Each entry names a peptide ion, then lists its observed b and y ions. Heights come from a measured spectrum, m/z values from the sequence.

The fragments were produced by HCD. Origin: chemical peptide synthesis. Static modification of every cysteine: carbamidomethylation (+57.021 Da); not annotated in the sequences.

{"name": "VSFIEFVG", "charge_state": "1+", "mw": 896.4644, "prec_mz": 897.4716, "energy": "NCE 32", "Mz": [175.108, 187.108, 322.176, 334.176, 447.260, 576.303, 723.371], "abundance": [162, 216, 108, 1000, 541, 567, 324], "label": ["y2", "b2", "y3", "b3", "b4", "b5", "b6"]}

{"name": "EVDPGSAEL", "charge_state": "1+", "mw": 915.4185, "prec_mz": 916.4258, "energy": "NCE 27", "Mz": [344.145, 498.219, 573.288, 585.251, 656.289, 688.315, 785.331], "abundance": [30, 40, 1000, 90, 220, 180, 170], "label": ["b3", "b5", "y6", "b6", "b7", "y7", "b8"]}

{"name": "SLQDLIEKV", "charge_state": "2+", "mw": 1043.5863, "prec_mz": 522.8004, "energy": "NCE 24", "Mz": [118.086, 201.123, 246.181, 329.182, 375.224, 422.742, 444.209, 464.261, 479.284, 488.308, 557.293, 601.392, 670.377, 716.419, 799.420, 844.477, 927.515], "abundance": [70, 610, 270, 140, 220, 540, 100, 110, 90, 220, 170, 110, 140, 480, 160, 1000, 50], "label": ["y1", "b2", "y2", "b3", "y3", "y7++", "b4", "b8++", "y8++", "y4", "b5", "y5", "b6", "y6", "b7", "y7", "b8"]}

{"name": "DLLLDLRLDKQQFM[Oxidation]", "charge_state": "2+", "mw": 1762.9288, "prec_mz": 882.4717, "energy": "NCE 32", "Mz": [166.053, 229.118, 313.122, 342.202, 441.180, 455.286, 569.239, 570.313, 597.819, 662.385, 697.334, 711.874, 726.414, 768.416, 799.949, 824.958, 839.499, 952.583, 1067.609, 1194.630, 1195.704, 1309.657, 1323.763, 1422.741, 1451.822], "abundance": [400, 1000, 690, 830, 120, 80, 90, 120, 340, 170, 140, 110, 390, 160, 180, 140, 240, 100, 510, 110, 440, 190, 360, 120, 230], "label": ["y1", "b2", "y2", "b3", "y3", "b4", "y4", "b5", "y9++", "b11++", "y5", "y11++", "b12++", "y12++", "b13++", "y13++", "b7", "b8", "b9", "y9", "b10", "y10", "b11", "y11", "b12"]}

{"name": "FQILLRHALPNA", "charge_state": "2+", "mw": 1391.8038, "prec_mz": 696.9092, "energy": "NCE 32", "Mz": [204.098, 276.134, 301.151, 389.218, 414.235, 454.777, 490.295, 502.302, 546.837, 652.385, 771.488, 778.432, 891.516, 908.547, 979.584, 1004.600, 1092.668, 1117.684], "abundance": [120, 470, 1000, 100, 100, 140, 210, 40, 160, 40, 90, 100, 140, 70, 230, 210, 810, 270], "label": ["y2", "b2", "y3", "b3", "y4", "b7++", "b8++", "b4", "b9++", "b11++", "b6", "y7", "y8", "b7", "b8", "y9", "b9", "y10"]}

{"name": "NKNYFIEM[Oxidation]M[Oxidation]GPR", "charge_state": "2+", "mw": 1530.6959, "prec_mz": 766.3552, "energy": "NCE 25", "Mz": [175.119, 243.145, 272.172, 329.193, 357.188, 476.229, 520.251, 588.265, 623.264, 645.286, 667.320, 709.334, 752.307, 780.404, 865.391, 909.446, 1012.459, 1056.482, 1175.522, 1203.517, 1260.539, 1289.565], "abundance": [31, 765, 51, 112, 449, 102, 357, 20, 194, 31, 214, 337, 582, 265, 571, 102, 816, 20, 623, 41, 31, 1000], "label": ["y1", "b2", "y2", "y3", "b3", "y4", "b4", "y9++", "y5", "y10++", "b5", "y11++", "y6", "b6", "y7", "b7", "y8", "b8", "y9", "b9", "b10", "y10"]}

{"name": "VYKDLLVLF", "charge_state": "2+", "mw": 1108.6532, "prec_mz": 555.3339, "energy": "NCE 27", "Mz": [166.086, 263.139, 279.170, 366.718, 378.239, 391.234, 416.252, 472.794, 506.261, 619.345, 732.429, 831.497, 847.529, 944.582, 1010.592], "abundance": [460, 40, 530, 30, 10, 10, 70, 10, 40, 70, 410, 1000, 120, 250, 40], "label": ["y1", "b2", "y2", "b6++", "y3", "b3", "b7++", "b8++", "b4", "b5", "b6", "b7", "y7", "b8", "y8"]}

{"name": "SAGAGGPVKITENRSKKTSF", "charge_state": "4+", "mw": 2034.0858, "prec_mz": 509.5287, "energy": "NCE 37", "Mz": [159.076, 166.086, 216.098, 253.118, 287.135, 354.166, 480.272, 482.261, 484.270, 513.295, 545.646, 548.791, 564.653, 583.660, 599.315, 607.339, 610.356, 626.346, 650.025, 655.857, 697.388, 719.904, 725.394, 769.438, 817.965, 846.476, 874.986, 910.505, 967.532, 1096.575, 1197.622, 1310.706, 1438.801], "abundance": [600, 250, 150, 240, 20, 30, 20, 90, 140, 20, 230, 20, 190, 480, 150, 270, 20, 1000, 120, 240, 20, 300, 10, 80, 140, 50, 200, 30, 20, 20, 60, 50, 10], "label": ["b2", "y1", "b3", "y2", "b4", "y3", "y12+++", "y4", "y8++", "y13+++", "y14+++", "y9++", "y15+++", "y16+++", "y10++", "y17+++", "y5", "y18+++", "y19+++", "y11++", "y6", "y12++", "b9", "y13++", "y14++", "y15++", "y16++", "y17++", "y8", "y9", "y10", "y11", "y12"]}

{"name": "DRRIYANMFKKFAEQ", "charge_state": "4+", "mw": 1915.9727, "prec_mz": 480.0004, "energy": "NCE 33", "Mz": [147.076, 214.622, 388.214, 445.236, 475.259, 497.255, 510.756, 524.282, 547.961, 549.289, 584.290, 590.975, 622.320, 648.338, 704.384, 712.385, 750.414, 1167.573], "abundance": [710, 70, 90, 1000, 130, 270, 490, 270, 300, 40, 270, 760, 70, 380, 50, 160, 110, 20], "label": ["y1", "b3++", "b6++", "b7++", "b11+++", "y12+++", "b8++", "b12+++", "b13+++", "y13+++", "b9++", "b14+++", "y5", "b10++", "b5", "b11++", "y6", "b9"]}

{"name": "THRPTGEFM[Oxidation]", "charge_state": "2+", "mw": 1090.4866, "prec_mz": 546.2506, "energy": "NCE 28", "Mz": [166.053, 239.114, 313.122, 390.193, 395.215, 463.728, 495.727, 499.186, 593.315, 600.233, 650.337, 697.286, 779.379, 853.387, 926.448], "abundance": [1000, 417, 550, 133, 533, 483, 333, 50, 100, 17, 100, 383, 667, 483, 683], "label": ["y1", "b2", "y2", "b7++", "b3", "b8++", "y8++", "y4", "b5", "y5", "b6", "y6", "b7", "y7", "b8"]}

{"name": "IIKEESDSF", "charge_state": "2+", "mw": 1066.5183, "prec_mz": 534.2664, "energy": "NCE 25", "Mz": [166.086, 227.175, 253.118, 408.211, 451.727, 455.177, 484.313, 584.220, 613.356, 700.388, 713.262, 815.415, 841.357, 902.447, 954.441], "abundance": [630, 260, 280, 30, 110, 40, 30, 10, 100, 40, 20, 230, 1000, 490, 250], "label": ["y1", "b2", "y2", "b7++", "b8++", "y4", "b4", "y5", "b5", "b6", "y6", "b7", "y7", "b8", "y8"]}